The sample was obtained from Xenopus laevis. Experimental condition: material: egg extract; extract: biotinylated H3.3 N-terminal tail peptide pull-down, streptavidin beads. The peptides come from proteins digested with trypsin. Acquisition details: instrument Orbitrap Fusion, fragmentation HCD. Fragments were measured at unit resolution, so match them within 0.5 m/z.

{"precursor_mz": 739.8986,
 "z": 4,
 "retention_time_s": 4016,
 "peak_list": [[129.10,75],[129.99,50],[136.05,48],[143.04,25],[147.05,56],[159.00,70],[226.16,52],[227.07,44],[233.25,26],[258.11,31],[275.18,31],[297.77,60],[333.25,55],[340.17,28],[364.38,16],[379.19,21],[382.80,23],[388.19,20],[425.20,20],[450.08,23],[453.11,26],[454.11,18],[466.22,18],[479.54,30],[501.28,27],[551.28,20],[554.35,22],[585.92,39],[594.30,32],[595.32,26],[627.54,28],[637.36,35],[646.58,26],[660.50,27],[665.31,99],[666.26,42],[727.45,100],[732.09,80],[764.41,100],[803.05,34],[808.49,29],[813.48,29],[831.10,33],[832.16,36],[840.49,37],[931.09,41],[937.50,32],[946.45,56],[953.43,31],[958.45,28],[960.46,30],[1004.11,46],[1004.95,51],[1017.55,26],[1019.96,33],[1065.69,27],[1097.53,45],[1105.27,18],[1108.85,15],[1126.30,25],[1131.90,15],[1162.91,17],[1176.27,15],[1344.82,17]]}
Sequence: RIPVQAVWAGW[Dioxidation]GHASENPKLPELLQK 0.70; or RIPVQAVW[Dioxidation]AGWGHASENPKLPELLQK 0.15
Protein match: acetyl-CoA carboxylase (LOC108715603, A0A1L8HZX3); Protein positions: 301-326; Organism: Xenopus laevis; Observed mass: 2955.565 Da
Annotated peaks (top candidate): 147.05 y1, 275.18 y2, 388.19 y3, 501.28 y4, 727.45 y6, 364.38 y6^2, 840.49 y7, 1065.69 y9, 831.10 y15^2, 554.35 y15^3, 1004.11 y18^2, 1097.53 y19^2, 136.05 b2^2, 466.22 b4, 594.30 b5, 297.77 b5^2, 665.31 b6, 333.25 b6^2, 764.41 b7, 382.80 b7^2, 946.45 b17^2, 129.10 a1, 937.50 b25^3 or b17-18^2, 159.00 immonium W, 666.26 b6 isotope